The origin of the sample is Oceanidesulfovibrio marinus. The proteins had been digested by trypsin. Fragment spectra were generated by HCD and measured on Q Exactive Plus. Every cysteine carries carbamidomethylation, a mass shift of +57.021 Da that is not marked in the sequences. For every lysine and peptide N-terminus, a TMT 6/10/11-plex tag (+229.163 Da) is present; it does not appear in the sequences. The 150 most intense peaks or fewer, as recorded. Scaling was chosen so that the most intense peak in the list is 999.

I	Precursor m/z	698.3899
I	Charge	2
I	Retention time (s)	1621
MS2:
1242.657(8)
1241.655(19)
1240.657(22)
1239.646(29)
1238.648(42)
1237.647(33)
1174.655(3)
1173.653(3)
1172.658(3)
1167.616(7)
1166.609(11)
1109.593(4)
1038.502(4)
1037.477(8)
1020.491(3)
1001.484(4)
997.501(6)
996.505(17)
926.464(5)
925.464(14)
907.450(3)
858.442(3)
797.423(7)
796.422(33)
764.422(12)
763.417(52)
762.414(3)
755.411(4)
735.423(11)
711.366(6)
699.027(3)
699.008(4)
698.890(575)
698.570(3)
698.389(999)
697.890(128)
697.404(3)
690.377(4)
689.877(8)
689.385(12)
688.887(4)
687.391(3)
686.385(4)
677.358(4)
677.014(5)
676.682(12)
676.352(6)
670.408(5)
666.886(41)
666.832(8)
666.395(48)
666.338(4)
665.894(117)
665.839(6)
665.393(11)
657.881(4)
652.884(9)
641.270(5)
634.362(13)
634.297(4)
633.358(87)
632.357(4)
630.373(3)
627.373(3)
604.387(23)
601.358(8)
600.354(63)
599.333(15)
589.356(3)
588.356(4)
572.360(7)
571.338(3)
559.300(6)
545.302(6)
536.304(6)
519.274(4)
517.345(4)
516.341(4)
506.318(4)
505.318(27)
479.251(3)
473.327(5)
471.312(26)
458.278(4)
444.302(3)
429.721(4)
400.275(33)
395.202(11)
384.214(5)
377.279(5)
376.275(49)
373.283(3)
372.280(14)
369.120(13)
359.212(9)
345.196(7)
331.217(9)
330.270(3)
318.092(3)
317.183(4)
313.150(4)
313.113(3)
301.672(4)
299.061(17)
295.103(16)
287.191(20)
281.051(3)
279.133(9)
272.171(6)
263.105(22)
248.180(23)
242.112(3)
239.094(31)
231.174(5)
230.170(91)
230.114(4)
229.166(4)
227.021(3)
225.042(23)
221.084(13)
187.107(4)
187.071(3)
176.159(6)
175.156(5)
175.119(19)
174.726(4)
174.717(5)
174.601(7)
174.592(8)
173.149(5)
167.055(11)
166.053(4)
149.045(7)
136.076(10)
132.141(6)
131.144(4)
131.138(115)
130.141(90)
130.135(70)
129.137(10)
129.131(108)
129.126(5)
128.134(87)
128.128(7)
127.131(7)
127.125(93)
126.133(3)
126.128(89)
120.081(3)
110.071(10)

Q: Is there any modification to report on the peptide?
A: Modifications to report: none.

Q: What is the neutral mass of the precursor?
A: The expression (m/z − 1.00728) × 2 evaluates to 1394.765 Da.

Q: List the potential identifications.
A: GLAEYPCK
P(correct): 99%

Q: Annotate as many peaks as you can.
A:
reporter	126.128
reporter	126.133
reporter	127.125
reporter	127.131
reporter	128.128
reporter	128.134
reporter	129.126
reporter	129.131
reporter	129.137
reporter	130.135
reporter	130.141
reporter	131.138
reporter	131.144
reporter M+1	132.141
Imm-Y	136.076
tag ion	230.170
tag ion M+1	231.174
b1	287.191
a2	372.280
a2 M+1	373.283
y1	376.275
y1 M+1	377.279
b2	400.275
b3	471.312
y2-17	519.274
y2	536.304
a4	572.360
b4	600.354
b4 M+1	601.358
y3	633.358
y3 M+1	634.362
prec-18^2	689.385
prec-17^2	689.877
prec-17^2 M+1	690.377
prec^2	698.389
prec^2 M+1	698.890
a5	735.423
b5	763.417
b5 M+1	764.422
y4	796.422
y4 M+1	797.423
y5-18	907.450
y5	925.464
y5 M+1	926.464
y6	996.505
y6 M+1	997.501
b7	1020.491
y7	1109.593
Looks chimeric with: EPIADMDGYR, charge 2, m/z 698.34; its peaks: y1 175.119, y3 395.202, y5 641.270, b5 755.411, b7 1001.484, y9 1037.477